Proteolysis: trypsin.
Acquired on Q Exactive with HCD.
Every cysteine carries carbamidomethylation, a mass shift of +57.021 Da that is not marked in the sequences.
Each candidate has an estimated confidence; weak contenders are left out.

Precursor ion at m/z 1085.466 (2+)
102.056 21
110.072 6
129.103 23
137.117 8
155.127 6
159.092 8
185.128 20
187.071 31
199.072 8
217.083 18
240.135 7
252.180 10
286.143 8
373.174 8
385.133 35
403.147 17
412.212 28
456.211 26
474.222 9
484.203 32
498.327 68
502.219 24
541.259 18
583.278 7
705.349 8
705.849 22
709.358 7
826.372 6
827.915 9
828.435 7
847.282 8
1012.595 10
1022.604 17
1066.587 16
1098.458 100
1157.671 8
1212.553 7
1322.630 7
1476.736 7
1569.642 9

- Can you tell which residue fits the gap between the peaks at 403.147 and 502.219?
  The peaks are 99.072 apart, matching valine (V) with residue mass 99.068.

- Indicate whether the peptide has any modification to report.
  Yes, it has a heavy SILAC label on K18.

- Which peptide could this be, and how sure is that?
  ESEGVVNDELPNCWECPK[+8.0142]
Confidence: high
Lower-ranked matches: none

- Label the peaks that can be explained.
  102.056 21 a1
110.072 6 unknown
129.103 23 unknown
137.117 8 y1-H2O
155.127 6 y1
159.092 8 imm(W)
185.128 20 unknown
187.071 31 int(EG)
199.072 8 b2-H2O
217.083 18 b2
240.135 7 unknown
252.180 10 y2
286.143 8 int(EGV)
373.174 8 int(SEGV)
385.133 35 b4-H2O
403.147 17 b4
412.212 28 y3
456.211 26 unknown
474.222 9 a5
484.203 32 b5-H2O
498.327 68 unknown
502.219 24 b5
541.259 18 y4
583.278 7 b6-H2O
705.349 8 unknown
705.849 22 unknown
709.358 7 unknown
826.372 6 unknown
827.915 9 unknown
828.435 7 unknown
847.282 8 unknown
1012.595 10 unknown
1022.604 17 unknown
1066.587 16 unknown
1098.458 100 y8
1157.671 8 unknown
1212.553 7 unknown
1322.630 7 unknown
1476.736 7 unknown
1569.642 9 y12

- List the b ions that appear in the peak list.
  b2, b4 and b5.

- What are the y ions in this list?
  y1, y2, y3, y4, y8 and y12.